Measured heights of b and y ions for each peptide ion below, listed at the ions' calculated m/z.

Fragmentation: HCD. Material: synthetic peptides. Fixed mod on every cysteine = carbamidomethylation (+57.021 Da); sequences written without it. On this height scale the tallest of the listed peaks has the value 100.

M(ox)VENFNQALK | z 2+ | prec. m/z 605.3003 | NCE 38
mz=147.113 | ab=100 | ann=y1,
mz=247.111 | ab=71 | ann=b2,
mz=260.197 | ab=51 | ann=y2,
mz=331.234 | ab=52 | ann=y3,
mz=376.154 | ab=46 | ann=b3,
mz=459.293 | ab=33 | ann=y4,
mz=490.197 | ab=10 | ann=b4,
mz=573.336 | ab=48 | ann=y5,
mz=720.404 | ab=40 | ann=y6,
mz=834.447 | ab=48 | ann=y7,
mz=963.489 | ab=74 | ann=y8

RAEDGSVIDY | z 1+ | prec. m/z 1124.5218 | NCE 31
mz=228.146 | ab=2 | ann=b2,
mz=357.188 | ab=10 | ann=b3,
mz=472.215 | ab=100 | ann=b4,
mz=529.237 | ab=3 | ann=b5,
mz=616.269 | ab=2 | ann=b6,
mz=715.337 | ab=3 | ann=b7,
mz=828.421 | ab=6 | ann=b8,
mz=943.448 | ab=66 | ann=b9

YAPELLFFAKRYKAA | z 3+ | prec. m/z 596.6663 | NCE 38
mz=161.092 | ab=22 | ann=y2,
mz=235.108 | ab=43 | ann=b2,
mz=289.187 | ab=6 | ann=y3,
mz=404.245 | ab=11 | ann=y7++,
mz=477.780 | ab=14 | ann=y8++,
mz=551.314 | ab=65 | ann=y9++,
mz=607.856 | ab=40 | ann=y10++,
mz=608.352 | ab=55 | ann=y5,
mz=664.398 | ab=74 | ann=y11++,
mz=728.919 | ab=62 | ann=y12++,
mz=736.446 | ab=34 | ann=y6,
mz=777.446 | ab=41 | ann=y13++,
mz=807.484 | ab=59 | ann=y7,
mz=812.964 | ab=6 | ann=y14++,
mz=954.552 | ab=85 | ann=y8,
mz=1101.620 | ab=100 | ann=y9,
mz=1214.704 | ab=34 | ann=y10,
mz=1327.788 | ab=16 | ann=y11,
mz=1456.831 | ab=5 | ann=y12

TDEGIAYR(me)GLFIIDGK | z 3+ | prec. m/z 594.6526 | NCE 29
mz=147.113 | ab=1 | ann=y1,
mz=204.134 | ab=22 | ann=y2,
mz=217.082 | ab=35 | ann=b2,
mz=319.161 | ab=12 | ann=y3,
mz=346.124 | ab=6 | ann=b3,
mz=403.146 | ab=6 | ann=b4,
mz=432.245 | ab=7 | ann=y4,
mz=516.814 | ab=2 | ann=y9++,
mz=545.329 | ab=7 | ann=y5,
mz=598.345 | ab=11 | ann=y10++,
mz=633.864 | ab=58 | ann=y11++,
mz=690.406 | ab=15 | ann=y12++,
mz=692.398 | ab=5 | ann=y6,
mz=718.917 | ab=72 | ann=y13++,
mz=783.438 | ab=100 | ann=y14++,
mz=840.951 | ab=39 | ann=y15++

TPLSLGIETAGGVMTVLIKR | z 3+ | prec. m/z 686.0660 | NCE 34
mz=175.119 | ab=100 | ann=y1,
mz=199.108 | ab=24 | ann=b2,
mz=303.214 | ab=13 | ann=y2,
mz=312.192 | ab=14 | ann=b3,
mz=399.224 | ab=29 | ann=b4,
mz=416.298 | ab=17 | ann=y3,
mz=430.773 | ab=17 | ann=y7++,
mz=529.382 | ab=35 | ann=y4,
mz=537.329 | ab=17 | ann=y10++,
mz=569.329 | ab=16 | ann=b6,
mz=623.371 | ab=16 | ann=y12++,
mz=628.450 | ab=22 | ann=y5,
mz=687.892 | ab=21 | ann=y13++,
mz=729.498 | ab=49 | ann=y6,
mz=744.434 | ab=35 | ann=y14++,
mz=772.945 | ab=48 | ann=y15++,
mz=811.456 | ab=27 | ann=b8,
mz=860.539 | ab=73 | ann=y7,
mz=873.003 | ab=22 | ann=y17++,
mz=1016.628 | ab=19 | ann=y9,
mz=1073.650 | ab=52 | ann=y10,
mz=1097.584 | ab=22 | ann=b12,
mz=1196.652 | ab=14 | ann=b13,
mz=1245.735 | ab=14 | ann=y12,
mz=1374.777 | ab=16 | ann=y13

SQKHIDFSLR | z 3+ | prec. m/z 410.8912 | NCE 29
mz=175.119 | ab=17 | ann=y1,
mz=188.121 | ab=2 | ann=y3++,
mz=216.098 | ab=23 | ann=b2,
mz=241.130 | ab=11 | ann=b4++,
mz=261.655 | ab=3 | ann=y4++,
mz=288.203 | ab=12 | ann=y2,
mz=297.672 | ab=5 | ann=b5++,
mz=344.193 | ab=6 | ann=b3,
mz=355.185 | ab=40 | ann=b6++,
mz=375.235 | ab=50 | ann=y3,
mz=375.711 | ab=4 | ann=y6++,
mz=428.719 | ab=3 | ann=b7++,
mz=444.240 | ab=65 | ann=y7++,
mz=472.235 | ab=2 | ann=b8++,
mz=481.252 | ab=21 | ann=b4,
mz=508.288 | ab=44 | ann=y8++,
mz=522.303 | ab=90 | ann=y4,
mz=572.317 | ab=5 | ann=y9++,
mz=594.336 | ab=2 | ann=b5,
mz=637.330 | ab=100 | ann=y5,
mz=709.363 | ab=4 | ann=b6,
mz=750.414 | ab=31 | ann=y6,
mz=887.473 | ab=12 | ann=y7

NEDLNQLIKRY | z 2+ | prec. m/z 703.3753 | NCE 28
mz=182.081 | ab=4 | ann=y1,
mz=244.093 | ab=89 | ann=b2,
mz=338.182 | ab=66 | ann=y2,
mz=359.120 | ab=99 | ann=b3,
mz=410.756 | ab=2 | ann=y6++,
mz=466.277 | ab=77 | ann=y3,
mz=467.777 | ab=16 | ann=y7++,
mz=472.204 | ab=25 | ann=b4,
mz=524.319 | ab=70 | ann=y8++,
mz=579.361 | ab=68 | ann=y4,
mz=581.833 | ab=98 | ann=y9++,
mz=586.247 | ab=12 | ann=b5,
mz=612.838 | ab=53 | ann=b10++,
mz=646.354 | ab=44 | ann=y10++,
mz=692.445 | ab=63 | ann=y5,
mz=714.305 | ab=21 | ann=b6,
mz=820.504 | ab=49 | ann=y6,
mz=827.389 | ab=18 | ann=b7,
mz=934.547 | ab=100 | ann=y7,
mz=940.473 | ab=8 | ann=b8,
mz=1047.631 | ab=42 | ann=y8,
mz=1068.568 | ab=1 | ann=b9,
mz=1162.658 | ab=65 | ann=y9,
mz=1291.700 | ab=3 | ann=y10

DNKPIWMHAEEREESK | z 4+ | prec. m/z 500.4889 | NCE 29
mz=147.113 | ab=12 | ann=y1,
mz=230.077 | ab=8 | ann=b2,
mz=234.145 | ab=26 | ann=y2,
mz=324.669 | ab=2 | ann=y5++,
mz=358.172 | ab=3 | ann=b3,
mz=372.176 | ab=16 | ann=y9+++,
mz=377.698 | ab=3 | ann=b6++,
mz=389.190 | ab=16 | ann=y6++,
mz=415.856 | ab=5 | ann=y10+++,
mz=443.218 | ab=4 | ann=b7++,
mz=453.712 | ab=3 | ann=y7++,
mz=455.225 | ab=1 | ann=b4,
mz=477.882 | ab=5 | ann=y11+++,
mz=489.230 | ab=30 | ann=y8++,
mz=492.230 | ab=9 | ann=y4,
mz=511.747 | ab=3 | ann=b8++,
mz=515.577 | ab=4 | ann=y12+++,
mz=547.266 | ab=3 | ann=b9++,
mz=547.928 | ab=100 | ann=y13+++,
mz=557.760 | ab=67 | ann=y9++,
mz=568.309 | ab=11 | ann=b5,
mz=589.270 | ab=15 | ann=b14+++,
mz=590.626 | ab=22 | ann=y14+++,
mz=611.787 | ab=4 | ann=b10++,
mz=618.281 | ab=8 | ann=b15+++,
mz=623.280 | ab=39 | ann=y10++,
mz=716.320 | ab=56 | ann=y11++,
mz=754.388 | ab=8 | ann=b6,
mz=772.862 | ab=13 | ann=y12++,
mz=821.388 | ab=12 | ann=y13++,
mz=885.429 | ab=3 | ann=b7,
mz=906.416 | ab=3 | ann=y7,
mz=977.453 | ab=5 | ann=y8,
mz=1114.512 | ab=2 | ann=y9

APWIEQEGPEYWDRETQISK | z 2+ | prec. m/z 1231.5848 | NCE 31
mz=147.113 | ab=8 | ann=y1,
mz=169.097 | ab=28 | ann=b2,
mz=234.145 | ab=27 | ann=y2,
mz=347.229 | ab=21 | ann=y3,
mz=355.176 | ab=100 | ann=b3,
mz=468.261 | ab=38 | ann=b4,
mz=475.287 | ab=8 | ann=y4,
mz=576.335 | ab=10 | ann=y5,
mz=597.303 | ab=33 | ann=b5,
mz=705.378 | ab=2 | ann=y6,
mz=725.362 | ab=20 | ann=b6,
mz=804.886 | ab=5 | ann=y13++,
mz=854.404 | ab=34 | ann=b7,
mz=861.479 | ab=42 | ann=y7,
mz=911.426 | ab=9 | ann=b8,
mz=933.437 | ab=12 | ann=y15++,
mz=943.921 | ab=2 | ann=b15++,
mz=976.506 | ab=16 | ann=y8,
mz=994.445 | ab=5 | ann=b16++,
mz=997.958 | ab=11 | ann=y16++,
mz=1054.500 | ab=19 | ann=y17++,
mz=1058.474 | ab=19 | ann=b17++,
mz=1115.016 | ab=9 | ann=b18++,
mz=1137.521 | ab=11 | ann=b10,
mz=1147.540 | ab=17 | ann=y18++,
mz=1158.532 | ab=7 | ann=b19++,
mz=1162.585 | ab=19 | ann=y9,
mz=1196.066 | ab=15 | ann=y19++,
mz=1300.584 | ab=5 | ann=b11,
mz=1325.648 | ab=19 | ann=y10,
mz=1486.664 | ab=3 | ann=b12,
mz=1551.744 | ab=26 | ann=y12,
mz=1608.765 | ab=57 | ann=y13,
mz=1737.808 | ab=16 | ann=y14,
mz=1865.866 | ab=11 | ann=y15,
mz=1994.909 | ab=17 | ann=y16

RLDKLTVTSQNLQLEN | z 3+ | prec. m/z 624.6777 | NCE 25
mz=133.061 | ab=50 | ann=y1,
mz=262.103 | ab=18 | ann=y2,
mz=270.192 | ab=2 | ann=b2,
mz=364.227 | ab=1 | ann=b6++,
mz=375.187 | ab=15 | ann=y3,
mz=385.219 | ab=4 | ann=b3,
mz=413.761 | ab=2 | ann=b7++,
mz=464.285 | ab=3 | ann=b8++,
mz=503.246 | ab=3 | ann=y4,
mz=507.801 | ab=2 | ann=b9++,
mz=571.830 | ab=8 | ann=b10++,
mz=616.330 | ab=3 | ann=y5,
mz=626.398 | ab=3 | ann=b5,
mz=628.852 | ab=54 | ann=b11++,
mz=685.394 | ab=38 | ann=b12++,
mz=749.423 | ab=100 | ann=b13++,
mz=805.965 | ab=38 | ann=b14++,
mz=826.515 | ab=2 | ann=b7,
mz=870.486 | ab=33 | ann=b15++,
mz=927.562 | ab=1 | ann=b8

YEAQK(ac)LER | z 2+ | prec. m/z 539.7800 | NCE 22
mz=175.119 | ab=8 | ann=y1,
mz=293.113 | ab=65 | ann=b2,
mz=304.162 | ab=10 | ann=y2,
mz=358.208 | ab=3 | ann=y5++,
mz=364.150 | ab=14 | ann=b3,
mz=393.727 | ab=30 | ann=y6++,
mz=417.246 | ab=14 | ann=y3,
mz=458.248 | ab=6 | ann=y7++,
mz=492.209 | ab=6 | ann=b4,
mz=587.351 | ab=22 | ann=y4,
mz=662.314 | ab=6 | ann=b5,
mz=715.410 | ab=20 | ann=y5,
mz=775.398 | ab=5 | ann=b6,
mz=786.447 | ab=100 | ann=y6,
mz=904.441 | ab=4 | ann=b7,
mz=915.489 | ab=11 | ann=y7